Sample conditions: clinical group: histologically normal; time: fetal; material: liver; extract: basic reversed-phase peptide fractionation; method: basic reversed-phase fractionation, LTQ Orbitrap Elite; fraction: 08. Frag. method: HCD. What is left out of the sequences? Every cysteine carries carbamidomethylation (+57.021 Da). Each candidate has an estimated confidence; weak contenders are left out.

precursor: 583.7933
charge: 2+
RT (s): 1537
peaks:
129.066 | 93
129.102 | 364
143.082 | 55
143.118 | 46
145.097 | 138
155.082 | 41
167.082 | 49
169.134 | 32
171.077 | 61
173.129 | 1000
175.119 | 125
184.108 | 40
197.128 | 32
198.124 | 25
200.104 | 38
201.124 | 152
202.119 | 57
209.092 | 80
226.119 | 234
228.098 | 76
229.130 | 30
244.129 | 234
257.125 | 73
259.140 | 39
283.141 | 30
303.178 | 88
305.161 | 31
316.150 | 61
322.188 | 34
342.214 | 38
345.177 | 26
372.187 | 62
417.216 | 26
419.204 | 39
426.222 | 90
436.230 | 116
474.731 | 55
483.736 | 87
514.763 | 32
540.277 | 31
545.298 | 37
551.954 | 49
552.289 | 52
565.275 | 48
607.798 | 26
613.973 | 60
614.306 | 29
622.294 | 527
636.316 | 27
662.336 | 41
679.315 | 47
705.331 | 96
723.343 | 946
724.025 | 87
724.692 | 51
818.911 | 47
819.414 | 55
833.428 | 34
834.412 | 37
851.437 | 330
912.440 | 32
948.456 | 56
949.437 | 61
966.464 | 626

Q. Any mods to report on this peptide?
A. None.

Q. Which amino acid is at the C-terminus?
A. Arginine, R.

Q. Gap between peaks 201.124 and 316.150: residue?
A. Gap 115.026: aspartate (D), residue mass 115.027.

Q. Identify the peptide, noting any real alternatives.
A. SIDKTGENFR 99%

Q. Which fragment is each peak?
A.
m/z 173.129: a2
m/z 175.119: y1
m/z 201.124: b2
m/z 244.129: internal-DK
m/z 305.161: y2-NH3
m/z 316.150: b3
m/z 322.188: y2
m/z 345.177: internal-DKT
m/z 417.216: y7-H2O^2
m/z 419.204: y3-NH3
m/z 426.222: y7^2
m/z 436.230: y3
m/z 474.731: y8-H2O^2
m/z 483.736: y8^2
m/z 540.277: y9^2
m/z 545.298: b5
m/z 565.275: y4
m/z 622.294: y5
m/z 705.331: y6-H2O
m/z 723.343: y6
m/z 833.428: y7-H2O
m/z 834.412: y7-NH3
m/z 851.437: y7
m/z 948.456: y8-H2O
m/z 949.437: y8-NH3
m/z 966.464: y8

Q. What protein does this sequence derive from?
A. Small ribosomal subunit protein eS4, X isoform (RPS4X, P62701), residues 91 to 100.

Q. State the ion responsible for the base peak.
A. What appears at m/z 173.129 is a2, namely the first 2 residues (SI), charge 1+, minus CO.

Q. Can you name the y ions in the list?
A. y1, y2, y3, y4, y5, y6, y7, y8 and y9.

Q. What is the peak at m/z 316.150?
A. The m/z 316.150 peak is b3, meaning the first 3 residues (SID), charge 1+.